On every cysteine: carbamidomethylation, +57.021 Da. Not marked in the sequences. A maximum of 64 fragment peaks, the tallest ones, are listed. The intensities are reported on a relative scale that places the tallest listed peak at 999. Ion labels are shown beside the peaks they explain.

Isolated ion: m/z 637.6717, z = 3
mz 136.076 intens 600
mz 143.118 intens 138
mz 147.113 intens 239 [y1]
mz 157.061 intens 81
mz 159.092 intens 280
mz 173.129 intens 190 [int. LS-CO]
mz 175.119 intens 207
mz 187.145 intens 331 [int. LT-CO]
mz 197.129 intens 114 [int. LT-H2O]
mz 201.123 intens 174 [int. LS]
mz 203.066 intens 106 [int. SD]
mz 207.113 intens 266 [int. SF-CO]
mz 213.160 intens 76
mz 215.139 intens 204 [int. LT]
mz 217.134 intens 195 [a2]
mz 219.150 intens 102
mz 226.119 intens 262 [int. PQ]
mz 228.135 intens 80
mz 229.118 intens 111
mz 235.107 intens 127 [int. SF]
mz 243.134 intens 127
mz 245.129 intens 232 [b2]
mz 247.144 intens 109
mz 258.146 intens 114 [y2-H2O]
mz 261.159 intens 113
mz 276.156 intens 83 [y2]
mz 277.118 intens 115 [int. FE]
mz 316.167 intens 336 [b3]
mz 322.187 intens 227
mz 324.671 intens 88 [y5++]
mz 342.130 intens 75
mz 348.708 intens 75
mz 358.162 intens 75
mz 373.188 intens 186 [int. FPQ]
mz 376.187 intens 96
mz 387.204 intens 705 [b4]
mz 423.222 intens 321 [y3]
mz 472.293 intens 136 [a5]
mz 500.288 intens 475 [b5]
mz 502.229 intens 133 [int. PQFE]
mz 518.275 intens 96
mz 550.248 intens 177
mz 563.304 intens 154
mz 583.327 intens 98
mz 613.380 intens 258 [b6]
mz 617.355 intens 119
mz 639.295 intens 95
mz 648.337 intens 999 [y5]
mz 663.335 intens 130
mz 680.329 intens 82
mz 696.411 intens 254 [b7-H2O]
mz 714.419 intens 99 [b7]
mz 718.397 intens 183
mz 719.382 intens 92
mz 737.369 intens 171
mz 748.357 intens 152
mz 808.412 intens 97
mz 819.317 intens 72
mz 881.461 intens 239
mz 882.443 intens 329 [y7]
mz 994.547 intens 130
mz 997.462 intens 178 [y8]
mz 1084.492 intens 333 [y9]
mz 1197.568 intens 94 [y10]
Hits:
1) PFAAILTLSDSFPQFEK (0.99)
Mods: none
Molecular formula: C91H135N19O26
Calculated mass: 1909.9826 Da
Explained intensity: 62%
Cleavages seen: 13 of 16
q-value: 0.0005
Precursor neutral mass: 1909.993 Da

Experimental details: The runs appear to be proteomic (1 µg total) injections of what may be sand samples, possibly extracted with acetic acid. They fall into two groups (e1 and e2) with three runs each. The proteins had been digested by trypsin. How were the ions fragmented? By HCD.